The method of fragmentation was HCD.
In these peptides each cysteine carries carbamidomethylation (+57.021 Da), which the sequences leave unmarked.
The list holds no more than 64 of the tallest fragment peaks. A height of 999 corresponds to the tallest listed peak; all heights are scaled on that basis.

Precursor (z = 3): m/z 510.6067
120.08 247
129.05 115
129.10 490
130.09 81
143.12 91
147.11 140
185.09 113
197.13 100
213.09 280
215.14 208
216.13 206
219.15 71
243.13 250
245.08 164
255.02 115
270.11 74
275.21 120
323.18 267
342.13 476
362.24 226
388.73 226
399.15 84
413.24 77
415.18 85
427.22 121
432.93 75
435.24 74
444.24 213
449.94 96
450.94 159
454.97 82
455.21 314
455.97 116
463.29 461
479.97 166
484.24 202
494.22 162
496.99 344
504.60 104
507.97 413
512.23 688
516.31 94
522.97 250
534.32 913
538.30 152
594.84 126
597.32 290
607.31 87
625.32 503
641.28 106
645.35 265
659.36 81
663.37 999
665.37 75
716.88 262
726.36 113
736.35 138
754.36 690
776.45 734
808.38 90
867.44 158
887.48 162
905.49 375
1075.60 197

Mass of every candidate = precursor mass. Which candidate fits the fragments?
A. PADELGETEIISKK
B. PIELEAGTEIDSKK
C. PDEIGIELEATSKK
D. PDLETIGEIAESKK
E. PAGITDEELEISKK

Answer: C
Number of matched b and y ions: 4 for A, 4 for B, 21 for C, 10 for D and 4 for E.

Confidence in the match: near certain, 99%
Annotation: y1 at 147.11, y2 at 275.21, y3 at 362.24, y4 at 463.29, y5 at 534.32, y6 at 663.37, y7 at 776.45, y7++ at 388.73, y8 at 905.49, y10 at 1075.60, y10++ at 538.30, y11++ at 594.84, y12++ at 659.36, y13++ at 716.88, b2 at 213.09, b3 at 342.13, b4 at 455.21, b5 at 512.23, b6 at 625.32, b7 at 754.36, b8 at 867.44, y1-H2O at 129.10, y1-NH3 at 130.09, y5-H2O at 516.31, y6-H2O at 645.35, y6-H2O++ at 323.18, y8-H2O at 887.48, y8-H2O++ at 444.24, b5-H2O at 494.22, b6-H2O at 607.31, b7-H2O at 736.35, a2 at 185.09, a4 at 427.22, a5 at 484.24, a6 at 597.32, a7 at 726.36, parent-H2O+++ at 504.60, EI-CO internal at 215.14, SK internal at 216.13, EI internal at 243.13, DE internal at 245.08, EIGI internal at 413.24, DEIG internal at 415.18